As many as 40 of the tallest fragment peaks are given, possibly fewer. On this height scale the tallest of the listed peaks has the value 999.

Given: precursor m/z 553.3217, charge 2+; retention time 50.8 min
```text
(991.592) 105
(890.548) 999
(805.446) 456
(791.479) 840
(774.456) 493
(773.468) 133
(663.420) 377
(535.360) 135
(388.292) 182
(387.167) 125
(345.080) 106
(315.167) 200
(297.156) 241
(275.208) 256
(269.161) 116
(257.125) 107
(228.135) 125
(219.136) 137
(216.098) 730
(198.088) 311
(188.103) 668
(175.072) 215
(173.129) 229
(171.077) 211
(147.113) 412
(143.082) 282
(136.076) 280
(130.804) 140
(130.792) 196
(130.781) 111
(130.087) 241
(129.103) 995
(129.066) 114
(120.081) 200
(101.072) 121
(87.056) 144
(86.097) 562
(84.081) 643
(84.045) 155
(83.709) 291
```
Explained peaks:
84.045 → imm. Q-17
84.081 → imm. K-17
86.097 → imm. L/I
87.056 → a1
101.072 → imm. Q
120.081 → imm. F
129.103 → y1-18
130.087 → y1-17
147.113 → y1
188.103 → a2
198.088 → b2-18
216.098 → b2
228.135 → int(VQ)
257.125 → int(QQ)
275.208 → y2
297.156 → b3-18
315.167 → b3
388.292 → y3
535.360 → y4
663.420 → y5
774.456 → y6-17
791.479 → y6
890.548 → y7
991.592 → y8
Sequence: NTVQQFLKK [confident, 99%]
Chemical formula: C50H84N14O14
Precursor mass error: -0.3 ppm
Matched intensity: 75%
Bond coverage: 8 of 8
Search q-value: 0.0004
Protein match: Protein FAM50B (FAM50B, Q9Y247)
Order not shown by the fragments: none

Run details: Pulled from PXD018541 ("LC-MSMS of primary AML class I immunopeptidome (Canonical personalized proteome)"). The biological source of the sample is Homo sapiens. A protease was not used on the sample before the peptides were measured. Acquisition instrument: Q Exactive HF.